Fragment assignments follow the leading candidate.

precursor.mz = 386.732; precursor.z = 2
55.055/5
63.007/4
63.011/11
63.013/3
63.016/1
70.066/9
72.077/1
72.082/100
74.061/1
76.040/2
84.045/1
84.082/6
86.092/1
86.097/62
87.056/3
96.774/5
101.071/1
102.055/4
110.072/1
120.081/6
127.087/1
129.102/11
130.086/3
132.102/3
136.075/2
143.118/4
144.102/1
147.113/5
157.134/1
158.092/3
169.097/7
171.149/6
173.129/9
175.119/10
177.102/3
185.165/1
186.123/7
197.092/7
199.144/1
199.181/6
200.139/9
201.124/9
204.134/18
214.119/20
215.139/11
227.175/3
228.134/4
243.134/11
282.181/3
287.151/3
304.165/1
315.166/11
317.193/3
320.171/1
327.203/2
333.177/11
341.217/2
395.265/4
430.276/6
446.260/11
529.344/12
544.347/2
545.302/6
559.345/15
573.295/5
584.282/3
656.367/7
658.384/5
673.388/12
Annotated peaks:
y1 +K 147.113
y2 +G 204.134
y3 +E 333.177
y4 +I 446.260
y5 +L 559.345
y6 +N 673.388
b2 +VN 214.119
b3 +L 327.203
y1-H2O 129.102
y1-NH3 130.086
y3-H2O 315.166
y6-NH3 656.367
b2-NH3 197.092
a2 186.123
int. LI-CO 199.181
int. NL-CO 200.139
int. IE-CO 215.139
int. LI 227.175
int. NL 228.134
int. IE 243.134
int. NLI 341.217
immonium V 72.082
immonium E-H2O 84.045
immonium K-NH3 84.082
immonium L/I 86.097
immonium N 87.056
immonium E 102.055
Best match: VNLIEGK
Confidence in the match: 0.99
Modified residues: none
Chemical formula: C34H61N9O11
Monoisotopic mass: 771.4491 Da
Backbone bonds with an ion: 6 of 6
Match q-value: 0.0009
Order not shown by the fragments: none

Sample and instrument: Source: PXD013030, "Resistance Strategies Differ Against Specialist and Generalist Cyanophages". Sample details: organism: Synechococcus; treatment: cyanophage infection. For digestion, trypsin was used. Instrument and fragmentation method: Q Exactive, HCD.